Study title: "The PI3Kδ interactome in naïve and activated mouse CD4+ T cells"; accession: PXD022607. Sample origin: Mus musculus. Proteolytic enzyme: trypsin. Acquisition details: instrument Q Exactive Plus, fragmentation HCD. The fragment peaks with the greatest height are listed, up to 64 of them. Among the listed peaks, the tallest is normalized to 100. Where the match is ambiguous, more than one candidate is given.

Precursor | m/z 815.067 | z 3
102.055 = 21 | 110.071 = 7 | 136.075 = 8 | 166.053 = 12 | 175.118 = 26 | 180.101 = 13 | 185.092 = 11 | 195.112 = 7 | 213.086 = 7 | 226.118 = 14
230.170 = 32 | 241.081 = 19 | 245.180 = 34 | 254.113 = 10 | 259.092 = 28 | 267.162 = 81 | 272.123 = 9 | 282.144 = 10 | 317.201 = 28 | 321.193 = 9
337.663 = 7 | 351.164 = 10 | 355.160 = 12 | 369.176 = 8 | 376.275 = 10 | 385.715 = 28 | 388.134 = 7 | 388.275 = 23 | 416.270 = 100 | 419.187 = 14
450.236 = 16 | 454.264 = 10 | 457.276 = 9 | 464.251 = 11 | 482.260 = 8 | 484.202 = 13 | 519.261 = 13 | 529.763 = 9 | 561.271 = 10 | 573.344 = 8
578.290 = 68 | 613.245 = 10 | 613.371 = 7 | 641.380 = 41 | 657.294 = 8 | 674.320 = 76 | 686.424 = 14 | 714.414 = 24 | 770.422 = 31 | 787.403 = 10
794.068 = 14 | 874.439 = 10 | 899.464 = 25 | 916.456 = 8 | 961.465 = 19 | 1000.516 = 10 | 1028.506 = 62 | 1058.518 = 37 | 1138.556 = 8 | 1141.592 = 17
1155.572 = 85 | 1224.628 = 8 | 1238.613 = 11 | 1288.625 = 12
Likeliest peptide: (+229.16)-SVPQEEEIM(+15.99)PPSSLPSNNSR - very strong
Calculated mass: 2442.1900 Da; Intensity explained: 71%; Bond coverage: 14 of 19; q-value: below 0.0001; Organism: Mus musculus; Measured neutral mass: 2442.179 Da; Order not shown by the fragments: P3-Q4, P15-S19
Marked peaks:
102.055 = 21 [imm(E)] | 110.071 = 7 [unknown] | 136.075 = 8 [unknown] | 166.053 = 12 [unknown] | 175.118 = 26 [y1] | 180.101 = 13 [unknown] | 185.092 = 11 [PS internal] | 195.112 = 7 [PP internal] | 213.086 = 7 [unknown] | 226.118 = 14 [PQ internal]
230.170 = 32 [cleaved tag] | 241.081 = 19 [EE-H2O internal] | 245.180 = 34 [unknown] | 254.113 = 10 [PSS-H2O internal] | 259.092 = 28 [EE internal] | 267.162 = 81 [unknown] | 272.123 = 9 [PSS internal] | 282.144 = 10 [PPS internal] | 317.201 = 28 [b1] | 321.193 = 9 [unknown]
337.663 = 7 [y6^2+] | 351.164 = 10 [unknown] | 355.160 = 12 [PQE internal] | 369.176 = 8 [PPSS internal] | 376.275 = 10 [unknown] | 385.715 = 28 [unknown] | 388.134 = 7 [EEE internal] | 388.275 = 23 [a2] | 416.270 = 100 [b2] | 419.187 = 14 [unknown]
450.236 = 16 [unknown] | 454.264 = 10 [unknown] | 457.276 = 9 [unknown] | 464.251 = 11 [unknown] | 482.260 = 8 [PPSSL internal] | 484.202 = 13 [PQEE internal] | 519.261 = 13 [unknown] | 529.763 = 9 [y10^2+] | 561.271 = 10 [unknown] | 573.344 = 8 [unknown]
578.290 = 68 [y11^2+] | 613.245 = 10 [PQEEE internal] | 613.371 = 7 [unknown] | 641.380 = 41 [b4] | 657.294 = 8 [y6-NH3] | 674.320 = 76 [y6] | 686.424 = 14 [unknown] | 714.414 = 24 [unknown] | 770.422 = 31 [b5] | 787.403 = 10 [y7]
794.068 = 14 [unknown] | 874.439 = 10 [y8] | 899.464 = 25 [b6] | 916.456 = 8 [unknown] | 961.465 = 19 [y9] | 1000.516 = 10 [a7] | 1028.506 = 62 [b7] | 1058.518 = 37 [y10] | 1138.556 = 8 [unknown] | 1141.592 = 17 [b8]
1155.572 = 85 [y11] | 1224.628 = 8 [b9-CH4SO] | 1238.613 = 11 [y12-CH4SO] | 1288.625 = 12 [b9]